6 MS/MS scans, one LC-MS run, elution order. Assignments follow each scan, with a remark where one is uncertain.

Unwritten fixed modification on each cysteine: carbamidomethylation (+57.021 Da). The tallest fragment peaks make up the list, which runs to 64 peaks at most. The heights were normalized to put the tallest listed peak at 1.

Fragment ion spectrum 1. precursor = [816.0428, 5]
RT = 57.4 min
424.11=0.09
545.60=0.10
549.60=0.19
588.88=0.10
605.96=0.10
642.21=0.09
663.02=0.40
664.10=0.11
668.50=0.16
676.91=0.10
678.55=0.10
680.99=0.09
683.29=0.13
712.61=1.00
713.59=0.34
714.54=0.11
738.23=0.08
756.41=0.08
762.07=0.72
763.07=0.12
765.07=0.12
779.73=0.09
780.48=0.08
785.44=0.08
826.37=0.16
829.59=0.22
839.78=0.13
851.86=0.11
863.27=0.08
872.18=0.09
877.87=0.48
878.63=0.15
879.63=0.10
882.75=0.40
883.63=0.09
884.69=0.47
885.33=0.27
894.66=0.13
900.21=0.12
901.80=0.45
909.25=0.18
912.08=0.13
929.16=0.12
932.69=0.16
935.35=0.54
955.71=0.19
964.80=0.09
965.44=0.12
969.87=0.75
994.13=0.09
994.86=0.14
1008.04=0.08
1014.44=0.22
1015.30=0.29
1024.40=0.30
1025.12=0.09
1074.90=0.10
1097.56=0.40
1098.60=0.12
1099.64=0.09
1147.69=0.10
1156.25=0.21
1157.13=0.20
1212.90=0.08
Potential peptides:
1. VTGWGNLKETWTANVGKGQPSVLQVVN[Deamidated]LPIVERPVCK at M+1 - 75%
2. VTGWGNLKETWTAN[Deamidated]VGKGQPSVLQVVNLPIVERPVCK at M+1 - 5%
Peak identities under the best match:
424.11=0.09 "unassigned"
545.60=0.10 "unassigned"
549.60=0.19 "unassigned"
588.88=0.10 "unassigned"
605.96=0.10 "y10++"
642.21=0.09 "unassigned"
663.02=0.40 "unassigned"
664.10=0.11 "unassigned"
668.50=0.16 "unassigned"
676.91=0.10 "unassigned"
678.55=0.10 "unassigned"
680.99=0.09 "unassigned"
683.29=0.13 "unassigned"
712.61=1.00 "unassigned"
713.59=0.34 "unassigned"
714.54=0.11 "unassigned"
738.23=0.08 "unassigned"
756.41=0.08 "unassigned"
762.07=0.72 "unassigned"
763.07=0.12 "unassigned"
765.07=0.12 "unassigned"
779.73=0.09 "unassigned"
780.48=0.08 "unassigned"
785.44=0.08 "unassigned"
826.37=0.16 "unassigned"
829.59=0.22 "b15++"
839.78=0.13 "unassigned"
851.86=0.11 "unassigned"
863.27=0.08 "unassigned"
872.18=0.09 "unassigned"
877.87=0.48 "y24+++"
878.63=0.15 "unassigned"
879.63=0.10 "unassigned"
882.75=0.40 "unassigned"
883.63=0.09 "unassigned"
884.69=0.47 "b25+++"
885.33=0.27 "unassigned"
894.66=0.13 "unassigned"
900.21=0.12 "unassigned"
901.80=0.45 "y25+++"
909.25=0.18 "unassigned"
912.08=0.13 "unassigned"
929.16=0.12 "unassigned"
932.69=0.16 "y16++"
935.35=0.54 "y26+++"
955.71=0.19 "unassigned"
964.80=0.09 "unassigned"
965.44=0.12 "unassigned"
969.87=0.75 "unassigned"
994.13=0.09 "unassigned"
994.86=0.14 "unassigned"
1008.04=0.08 "unassigned"
1014.44=0.22 "b19++"
1015.30=0.29 "unassigned"
1024.40=0.30 "unassigned"
1025.12=0.09 "unassigned"
1074.90=0.10 "unassigned"
1097.56=0.40 "y9"
1098.60=0.12 "y9 13C"
1099.64=0.09 "unassigned"
1147.69=0.10 "unassigned"
1156.25=0.21 "b22++"
1157.13=0.20 "unassigned"
1212.90=0.08 "b23++"

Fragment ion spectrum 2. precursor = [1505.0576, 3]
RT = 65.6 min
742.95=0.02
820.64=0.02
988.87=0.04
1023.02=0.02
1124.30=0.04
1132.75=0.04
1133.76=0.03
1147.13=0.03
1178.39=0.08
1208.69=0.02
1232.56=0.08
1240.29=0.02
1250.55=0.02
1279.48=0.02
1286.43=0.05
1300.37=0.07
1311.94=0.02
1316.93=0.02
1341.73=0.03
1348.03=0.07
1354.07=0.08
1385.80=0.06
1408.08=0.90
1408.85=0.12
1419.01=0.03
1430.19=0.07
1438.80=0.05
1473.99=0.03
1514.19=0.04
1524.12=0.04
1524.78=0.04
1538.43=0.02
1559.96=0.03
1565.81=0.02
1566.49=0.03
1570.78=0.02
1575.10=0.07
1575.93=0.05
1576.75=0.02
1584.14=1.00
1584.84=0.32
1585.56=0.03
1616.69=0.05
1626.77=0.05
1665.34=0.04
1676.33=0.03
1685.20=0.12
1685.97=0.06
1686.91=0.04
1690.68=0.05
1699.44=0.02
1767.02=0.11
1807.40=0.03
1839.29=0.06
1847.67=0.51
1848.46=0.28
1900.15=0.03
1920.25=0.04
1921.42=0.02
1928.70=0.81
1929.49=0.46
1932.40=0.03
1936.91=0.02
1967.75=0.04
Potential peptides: unidentified

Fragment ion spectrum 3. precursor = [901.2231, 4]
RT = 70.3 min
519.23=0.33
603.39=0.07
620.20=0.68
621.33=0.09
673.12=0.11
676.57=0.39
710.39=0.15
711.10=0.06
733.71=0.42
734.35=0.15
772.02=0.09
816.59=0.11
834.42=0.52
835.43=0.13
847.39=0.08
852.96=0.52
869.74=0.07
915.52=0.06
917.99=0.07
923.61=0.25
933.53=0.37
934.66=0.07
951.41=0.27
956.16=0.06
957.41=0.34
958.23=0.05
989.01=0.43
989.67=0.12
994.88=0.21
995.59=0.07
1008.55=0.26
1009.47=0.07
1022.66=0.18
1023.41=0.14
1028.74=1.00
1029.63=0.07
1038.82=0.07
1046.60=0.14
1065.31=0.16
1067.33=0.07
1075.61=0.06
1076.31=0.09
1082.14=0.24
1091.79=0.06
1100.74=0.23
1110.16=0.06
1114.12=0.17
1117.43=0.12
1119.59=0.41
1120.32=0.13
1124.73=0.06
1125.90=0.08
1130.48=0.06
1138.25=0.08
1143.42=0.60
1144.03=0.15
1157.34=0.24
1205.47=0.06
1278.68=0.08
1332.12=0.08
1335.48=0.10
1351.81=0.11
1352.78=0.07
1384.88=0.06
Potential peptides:
1. SGNTFRPEVHLLPPPS[Formyl]EELALNELVTLTCLAR - 80%
Peak identities:
519.23=0.33 "y4"
603.39=0.07 "unassigned"
620.20=0.68 "y5"
621.33=0.09 "y5 13C"
673.12=0.11 "unassigned"
676.57=0.39 "b12++"
710.39=0.15 "b19+++"
711.10=0.06 "unassigned"
733.71=0.42 "unassigned"
734.35=0.15 "b20+++"
772.02=0.09 "b21+++"
816.59=0.11 "unassigned"
834.42=0.52 "y7"
835.43=0.13 "y7 13C"
847.39=0.08 "unassigned"
852.96=0.52 "b23+++"
869.74=0.07 "unassigned"
915.52=0.06 "y8-H2O"
917.99=0.07 "unassigned"
923.61=0.25 "unassigned"
933.53=0.37 "y8"
934.66=0.07 "y8 13C"
951.41=0.27 "unassigned"
956.16=0.06 "unassigned"
957.41=0.34 "b26+++"
958.23=0.05 "unassigned"
989.01=0.43 "unassigned"
989.67=0.12 "unassigned"
994.88=0.21 "b27+++"
995.59=0.07 "unassigned"
1008.55=0.26 "b18++"
1009.47=0.07 "unassigned"
1022.66=0.18 "unassigned"
1023.41=0.14 "unassigned"
1028.74=1.00 "b28+++ or y18++"
1029.63=0.07 "unassigned"
1038.82=0.07 "unassigned"
1046.60=0.14 "y9"
1065.31=0.16 "b19++"
1067.33=0.07 "unassigned"
1075.61=0.06 "unassigned"
1076.31=0.09 "unassigned"
1082.14=0.24 "unassigned"
1091.79=0.06 "unassigned"
1100.74=0.23 "b20++"
1110.16=0.06 "unassigned"
1114.12=0.17 "unassigned"
1117.43=0.12 "unassigned"
1119.59=0.41 "b30+++"
1120.32=0.13 "unassigned"
1124.73=0.06 "unassigned"
1125.90=0.08 "unassigned"
1130.48=0.06 "unassigned"
1138.25=0.08 "unassigned"
1143.42=0.60 "b31+++"
1144.03=0.15 "unassigned"
1157.34=0.24 "b21++"
1205.47=0.06 "unassigned"
1278.68=0.08 "b23++"
1332.12=0.08 "unassigned"
1335.48=0.10 "b24++"
1351.81=0.11 "b12"
1352.78=0.07 "b12 13C"
1384.88=0.06 "unassigned"

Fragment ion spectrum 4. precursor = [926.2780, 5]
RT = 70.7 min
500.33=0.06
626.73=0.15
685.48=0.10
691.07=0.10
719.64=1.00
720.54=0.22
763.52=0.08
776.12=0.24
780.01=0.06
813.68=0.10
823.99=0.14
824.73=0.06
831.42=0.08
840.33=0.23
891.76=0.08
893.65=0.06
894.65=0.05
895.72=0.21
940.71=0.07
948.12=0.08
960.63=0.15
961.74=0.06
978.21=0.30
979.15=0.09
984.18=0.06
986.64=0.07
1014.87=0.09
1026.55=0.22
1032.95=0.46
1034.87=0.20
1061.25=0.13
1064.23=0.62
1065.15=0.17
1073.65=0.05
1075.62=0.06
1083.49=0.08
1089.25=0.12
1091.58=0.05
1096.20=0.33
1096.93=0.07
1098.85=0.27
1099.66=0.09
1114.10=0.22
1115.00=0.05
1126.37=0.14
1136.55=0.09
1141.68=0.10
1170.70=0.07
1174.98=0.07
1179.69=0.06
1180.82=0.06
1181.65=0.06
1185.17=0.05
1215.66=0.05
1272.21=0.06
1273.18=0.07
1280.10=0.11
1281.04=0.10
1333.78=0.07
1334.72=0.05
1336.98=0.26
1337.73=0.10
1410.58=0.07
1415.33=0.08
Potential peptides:
1. VFDEFKPLVEEPQNLIKQN[Deamidated]CELFEQLGEYKFQNALLVR at M+1 - 50%
2. VFDEFKPLVEEPQN[Deamidated]LIKQNCELFEQ[Deamidated]LGEYKFQNALLVR - 10%
3. VFDEFKPLVEEPQNLIKQN[Deamidated]CELFEQ[Deamidated]LGEYKFQNALLVR - 10%
Peak identities under the best match:
500.33=0.06 "y4"
626.73=0.15 "unassigned"
685.48=0.10 "y6"
691.07=0.10 "y11++"
719.64=1.00 "y12++"
720.54=0.22 "unassigned"
763.52=0.08 "unassigned"
776.12=0.24 "y13++"
780.01=0.06 "b13++"
813.68=0.10 "y7"
823.99=0.14 "unassigned"
824.73=0.06 "unassigned"
831.42=0.08 "unassigned"
840.33=0.23 "unassigned"
891.76=0.08 "b22+++"
893.65=0.06 "b15++"
894.65=0.05 "unassigned"
895.72=0.21 "unassigned"
940.71=0.07 "unassigned"
948.12=0.08 "unassigned"
960.63=0.15 "y8"
961.74=0.06 "y8 13C"
978.21=0.30 "y16++"
979.15=0.09 "unassigned"
984.18=0.06 "unassigned"
986.64=0.07 "unassigned"
1014.87=0.09 "unassigned"
1026.55=0.22 "b25+++"
1032.95=0.46 "unassigned"
1034.87=0.20 "y17++"
1061.25=0.13 "unassigned"
1064.23=0.62 "b26+++"
1065.15=0.17 "unassigned"
1073.65=0.05 "unassigned"
1075.62=0.06 "b9"
1083.49=0.08 "unassigned"
1089.25=0.12 "unassigned"
1091.58=0.05 "unassigned"
1096.20=0.33 "unassigned"
1096.93=0.07 "unassigned"
1098.85=0.27 "unassigned"
1099.66=0.09 "unassigned"
1114.10=0.22 "unassigned"
1115.00=0.05 "unassigned"
1126.37=0.14 "unassigned"
1136.55=0.09 "unassigned"
1141.68=0.10 "y28+++"
1170.70=0.07 "unassigned"
1174.98=0.07 "unassigned"
1179.69=0.06 "unassigned"
1180.82=0.06 "unassigned"
1181.65=0.06 "unassigned"
1185.17=0.05 "unassigned"
1215.66=0.05 "b20++"
1272.21=0.06 "unassigned"
1273.18=0.07 "unassigned"
1280.10=0.11 "b21++"
1281.04=0.10 "unassigned"
1333.78=0.07 "b11"
1334.72=0.05 "b11 13C"
1336.98=0.26 "b22++"
1337.73=0.10 "unassigned"
1410.58=0.07 "unassigned"
1415.33=0.08 "unassigned"

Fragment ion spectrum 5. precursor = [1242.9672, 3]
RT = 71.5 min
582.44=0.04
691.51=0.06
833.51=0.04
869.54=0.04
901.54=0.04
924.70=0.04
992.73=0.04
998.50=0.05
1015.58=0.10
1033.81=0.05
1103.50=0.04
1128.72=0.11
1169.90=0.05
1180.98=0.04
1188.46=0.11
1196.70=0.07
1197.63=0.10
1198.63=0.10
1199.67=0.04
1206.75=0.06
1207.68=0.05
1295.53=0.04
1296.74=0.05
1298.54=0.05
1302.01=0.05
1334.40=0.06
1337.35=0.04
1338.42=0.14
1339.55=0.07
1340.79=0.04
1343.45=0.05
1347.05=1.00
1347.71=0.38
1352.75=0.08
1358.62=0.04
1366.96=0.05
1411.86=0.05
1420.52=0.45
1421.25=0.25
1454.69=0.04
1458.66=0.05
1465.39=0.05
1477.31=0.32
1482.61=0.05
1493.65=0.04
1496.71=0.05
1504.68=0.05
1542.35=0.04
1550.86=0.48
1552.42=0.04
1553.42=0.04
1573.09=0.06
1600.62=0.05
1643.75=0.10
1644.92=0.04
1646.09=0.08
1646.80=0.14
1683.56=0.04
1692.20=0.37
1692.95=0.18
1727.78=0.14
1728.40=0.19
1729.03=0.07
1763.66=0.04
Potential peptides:
1. TVAAPSVFIFPPSDEQLKSGTASVVCLLN[Deamidated]NFYPR at M+1 - 85%
Bond coverage: 11 of 33
Peak identities:
582.44=0.04 "y4"
691.51=0.06 "unassigned"
833.51=0.04 "unassigned"
869.54=0.04 "unassigned"
901.54=0.04 "unassigned"
924.70=0.04 "unassigned"
992.73=0.04 "unassigned"
998.50=0.05 "unassigned"
1015.58=0.10 "b10-H2O"
1033.81=0.05 "unassigned"
1103.50=0.04 "unassigned"
1128.72=0.11 "y30+++"
1169.90=0.05 "unassigned"
1180.98=0.04 "unassigned"
1188.46=0.11 "unassigned"
1196.70=0.07 "unassigned"
1197.63=0.10 "y9"
1198.63=0.10 "unassigned"
1199.67=0.04 "unassigned"
1206.75=0.06 "unassigned"
1207.68=0.05 "unassigned"
1295.53=0.04 "unassigned"
1296.74=0.05 "unassigned"
1298.54=0.05 "unassigned"
1302.01=0.05 "unassigned"
1334.40=0.06 "unassigned"
1337.35=0.04 "unassigned"
1338.42=0.14 "y24-H2O++"
1339.55=0.07 "unassigned"
1340.79=0.04 "unassigned"
1343.45=0.05 "unassigned"
1347.05=1.00 "y24++"
1347.71=0.38 "unassigned"
1352.75=0.08 "unassigned"
1358.62=0.04 "unassigned"
1366.96=0.05 "unassigned"
1411.86=0.05 "unassigned"
1420.52=0.45 "y25++"
1421.25=0.25 "unassigned"
1454.69=0.04 "unassigned"
1458.66=0.05 "unassigned"
1465.39=0.05 "unassigned"
1477.31=0.32 "y26++"
1482.61=0.05 "y12"
1493.65=0.04 "unassigned"
1496.71=0.05 "unassigned"
1504.68=0.05 "unassigned"
1542.35=0.04 "unassigned"
1550.86=0.48 "y27++"
1552.42=0.04 "unassigned"
1553.42=0.04 "unassigned"
1573.09=0.06 "b30++"
1600.62=0.05 "unassigned"
1643.75=0.10 "y29++"
1644.92=0.04 "unassigned"
1646.09=0.08 "unassigned"
1646.80=0.14 "b31++"
1683.56=0.04 "unassigned"
1692.20=0.37 "y30++"
1692.95=0.18 "unassigned"
1727.78=0.14 "y31++ or b32++"
1728.40=0.19 "unassigned"
1729.03=0.07 "unassigned"
1763.66=0.04 "y32++"

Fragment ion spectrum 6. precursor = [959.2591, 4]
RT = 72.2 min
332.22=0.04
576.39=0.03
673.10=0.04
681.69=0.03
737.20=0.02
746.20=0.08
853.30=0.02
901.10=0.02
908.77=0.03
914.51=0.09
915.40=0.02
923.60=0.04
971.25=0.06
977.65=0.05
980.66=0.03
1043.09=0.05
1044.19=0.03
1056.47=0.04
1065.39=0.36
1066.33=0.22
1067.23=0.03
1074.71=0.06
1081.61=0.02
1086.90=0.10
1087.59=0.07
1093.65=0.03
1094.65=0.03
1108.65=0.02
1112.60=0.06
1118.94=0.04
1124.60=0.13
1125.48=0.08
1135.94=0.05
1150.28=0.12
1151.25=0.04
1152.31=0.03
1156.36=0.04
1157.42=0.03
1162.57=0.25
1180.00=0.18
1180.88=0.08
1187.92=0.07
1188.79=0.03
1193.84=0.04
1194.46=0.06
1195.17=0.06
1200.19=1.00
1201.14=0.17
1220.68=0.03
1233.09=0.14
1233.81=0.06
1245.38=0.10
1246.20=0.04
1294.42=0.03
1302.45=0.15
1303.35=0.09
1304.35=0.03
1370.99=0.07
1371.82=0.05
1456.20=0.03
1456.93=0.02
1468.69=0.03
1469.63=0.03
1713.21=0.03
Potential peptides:
1. HVIILMTDGLHN[Deamidated]MGGDPITVIDEIRDLLYIGKDR - 60%
2. HVIILMTDGLHNMGGDPITVIDEIRDLLYIGKDR at M+1 - 25%
3. HVIILMTDGLHNMGGDPITVIDEIR[Deamidated]DLLYIGKDR - 5%
Peak identities under the best match:
332.22=0.04 "b3-H2O"
576.39=0.03 "b5"
673.10=0.04 "unassigned"
681.69=0.03 "unassigned"
737.20=0.02 "unassigned"
746.20=0.08 "unassigned"
853.30=0.02 "unassigned"
901.10=0.02 "unassigned"
908.77=0.03 "unassigned"
914.51=0.09 "y24+++"
915.40=0.02 "unassigned"
923.60=0.04 "b8"
971.25=0.06 "unassigned"
977.65=0.05 "y8"
980.66=0.03 "b9"
1043.09=0.05 "unassigned"
1044.19=0.03 "unassigned"
1056.47=0.04 "unassigned"
1065.39=0.36 "y18++"
1066.33=0.22 "unassigned"
1067.23=0.03 "unassigned"
1074.71=0.06 "unassigned"
1081.61=0.02 "unassigned"
1086.90=0.10 "y29+++"
1087.59=0.07 "unassigned"
1093.65=0.03 "b10"
1094.65=0.03 "unassigned"
1108.65=0.02 "unassigned"
1112.60=0.06 "unassigned"
1118.94=0.04 "unassigned"
1124.60=0.13 "y30+++"
1125.48=0.08 "unassigned"
1135.94=0.05 "unassigned"
1150.28=0.12 "unassigned"
1151.25=0.04 "unassigned"
1152.31=0.03 "unassigned"
1156.36=0.04 "unassigned"
1157.42=0.03 "unassigned"
1162.57=0.25 "y31+++"
1180.00=0.18 "y21++"
1180.88=0.08 "unassigned"
1187.92=0.07 "unassigned"
1188.79=0.03 "unassigned"
1193.84=0.04 "unassigned"
1194.46=0.06 "unassigned"
1195.17=0.06 "unassigned"
1200.19=1.00 "y32+++"
1201.14=0.17 "unassigned"
1220.68=0.03 "unassigned"
1233.09=0.14 "y33+++"
1233.81=0.06 "unassigned"
1245.38=0.10 "y22++"
1246.20=0.04 "unassigned"
1294.42=0.03 "unassigned"
1302.45=0.15 "y23++"
1303.35=0.09 "unassigned"
1304.35=0.03 "unassigned"
1370.99=0.07 "unassigned"
1371.82=0.05 "unassigned"
1456.20=0.03 "y26++"
1456.93=0.02 "unassigned"
1468.69=0.03 "unassigned"
1469.63=0.03 "unassigned"
1713.21=0.03 "unassigned"

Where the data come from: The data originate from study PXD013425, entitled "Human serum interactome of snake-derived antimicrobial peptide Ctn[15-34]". Taxonomy: Homo sapiens. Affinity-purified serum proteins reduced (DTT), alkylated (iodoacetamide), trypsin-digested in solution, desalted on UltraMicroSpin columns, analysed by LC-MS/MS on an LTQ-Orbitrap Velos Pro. The digesting enzyme was trypsin. Mass spectrometer: LTQ Orbitrap Velos. Fragmentation method: CID. Fragment m/z values are accurate only to about 0.5.